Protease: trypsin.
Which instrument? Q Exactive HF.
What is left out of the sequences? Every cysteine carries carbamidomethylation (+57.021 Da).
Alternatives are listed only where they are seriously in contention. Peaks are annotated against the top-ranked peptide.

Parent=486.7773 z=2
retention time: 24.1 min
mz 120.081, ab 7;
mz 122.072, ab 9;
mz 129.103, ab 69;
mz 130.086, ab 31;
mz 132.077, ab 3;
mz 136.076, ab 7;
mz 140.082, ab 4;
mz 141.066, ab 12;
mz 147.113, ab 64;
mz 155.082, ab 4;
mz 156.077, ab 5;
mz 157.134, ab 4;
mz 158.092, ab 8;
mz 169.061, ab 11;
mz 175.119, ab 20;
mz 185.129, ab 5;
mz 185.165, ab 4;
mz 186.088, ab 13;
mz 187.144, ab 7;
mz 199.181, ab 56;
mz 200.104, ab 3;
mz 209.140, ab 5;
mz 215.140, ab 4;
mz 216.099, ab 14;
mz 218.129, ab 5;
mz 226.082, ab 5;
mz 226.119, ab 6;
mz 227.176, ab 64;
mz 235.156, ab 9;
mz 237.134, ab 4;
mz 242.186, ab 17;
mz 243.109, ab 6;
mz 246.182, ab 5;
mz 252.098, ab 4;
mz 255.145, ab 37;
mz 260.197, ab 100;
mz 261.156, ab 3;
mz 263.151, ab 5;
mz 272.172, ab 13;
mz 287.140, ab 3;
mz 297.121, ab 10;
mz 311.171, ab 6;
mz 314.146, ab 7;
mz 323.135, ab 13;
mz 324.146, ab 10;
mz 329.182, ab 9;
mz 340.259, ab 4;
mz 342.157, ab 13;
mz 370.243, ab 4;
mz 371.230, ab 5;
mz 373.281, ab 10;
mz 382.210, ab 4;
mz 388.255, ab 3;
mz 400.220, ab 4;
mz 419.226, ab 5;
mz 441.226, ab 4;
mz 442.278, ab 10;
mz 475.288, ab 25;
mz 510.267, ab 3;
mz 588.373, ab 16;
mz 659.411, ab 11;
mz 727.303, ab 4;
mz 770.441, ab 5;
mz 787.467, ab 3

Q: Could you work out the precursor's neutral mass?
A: Taking the proton mass 1.00728 off the m/z and then multiplying by 2 gives 971.540 Da.

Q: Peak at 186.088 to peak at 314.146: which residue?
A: The step is 128.058; glutamine (Q) has residue mass 128.059 and matches it.

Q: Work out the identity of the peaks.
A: 147.113 y1+ +K | 260.197 y2+ +I | 388.255 y3+ +Q | 475.288 y4+ +S | 588.373 y5+ +L | 659.411 y6+ +A | 787.467 y7+ +Q | 186.088 b2+ +AN | 314.146 b3+ +Q | 129.103 y1-H2O+ | 130.086 y1-NH3+ | 242.186 y2-H2O+ | 370.243 y3-H2O+ | 371.230 y3-NH3+ | 770.441 y7-NH3+ | 169.061 b2-NH3+ | 297.121 b3-NH3+ | 158.092 a2+ | 311.171 int LSQ-H2O | 329.182 int LSQ | 400.220 int QALS

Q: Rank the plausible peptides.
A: ANQALSQIK (0.99)

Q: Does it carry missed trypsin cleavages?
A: None.

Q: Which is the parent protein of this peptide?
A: Efflux pump membrane transporter (acrB, B4EU69, Proteus mirabilis), residues 650 to 658.

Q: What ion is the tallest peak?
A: The peak at m/z 260.197 belongs to y2+, i.e. the last 2 residues (IK), charge 1+.

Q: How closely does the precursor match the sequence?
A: By calculation the m/z is 486.7773, which means an error of +0.1 ppm.